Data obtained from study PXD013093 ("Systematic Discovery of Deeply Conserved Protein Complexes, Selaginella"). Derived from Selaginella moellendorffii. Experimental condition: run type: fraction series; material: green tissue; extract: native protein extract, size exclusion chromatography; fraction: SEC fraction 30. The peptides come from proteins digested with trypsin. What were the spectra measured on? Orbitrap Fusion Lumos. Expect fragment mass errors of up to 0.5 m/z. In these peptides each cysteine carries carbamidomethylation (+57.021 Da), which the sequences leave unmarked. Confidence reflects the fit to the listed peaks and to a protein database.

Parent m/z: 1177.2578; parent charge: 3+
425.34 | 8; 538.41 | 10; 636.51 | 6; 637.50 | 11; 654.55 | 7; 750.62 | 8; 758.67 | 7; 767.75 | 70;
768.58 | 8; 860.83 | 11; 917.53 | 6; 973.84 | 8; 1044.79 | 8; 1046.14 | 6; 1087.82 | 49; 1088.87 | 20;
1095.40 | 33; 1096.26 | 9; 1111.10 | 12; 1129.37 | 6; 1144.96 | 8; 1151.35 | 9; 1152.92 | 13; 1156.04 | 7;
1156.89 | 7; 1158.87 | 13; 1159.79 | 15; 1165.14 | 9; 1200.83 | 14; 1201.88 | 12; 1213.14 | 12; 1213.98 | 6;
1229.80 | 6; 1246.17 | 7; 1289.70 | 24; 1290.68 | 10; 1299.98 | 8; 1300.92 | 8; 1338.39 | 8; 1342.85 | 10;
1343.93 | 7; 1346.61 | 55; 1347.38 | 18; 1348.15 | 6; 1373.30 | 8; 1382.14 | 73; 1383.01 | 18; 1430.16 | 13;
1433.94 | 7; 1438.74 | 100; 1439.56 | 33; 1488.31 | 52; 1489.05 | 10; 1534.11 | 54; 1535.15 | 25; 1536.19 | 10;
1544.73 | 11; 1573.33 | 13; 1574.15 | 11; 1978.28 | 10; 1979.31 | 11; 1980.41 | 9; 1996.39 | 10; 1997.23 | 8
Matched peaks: 1095.40 y22++, 1246.17 y25++, 1289.70 y26++, 1346.61 y27++, 1382.14 y28++, 1438.74 y29++, 1488.31 y30++, 1573.33 y32++, 1111.10 y35+++, 654.55 b8, 767.75 b9, 1996.39 b22, 1165.14 b25++, 973.84 y10-H2O, 1373.30 y28-H2O++, 1430.16 y29-H2O++, 425.34 b6-NH3, 538.41 b7-NH3, 636.51 b8-H2O, 637.50 b8-NH3, 750.62 b9-NH3, 1978.28 b22-H2O, 768.58 b9 isotope, 1979.31 b22-H2O isotope, 1997.23 b22 isotope
Candidates, best first:
  QAGGAGLVLANSDADGGELIADPHVLPATN[+0.9840]VDAQSGK	weak, 45%
  QAGGAGLVLANSDADGGELIADPHVLPATNVDAQ[+0.9840]SGK	very weak, 15%
The site of the modification is ambiguous.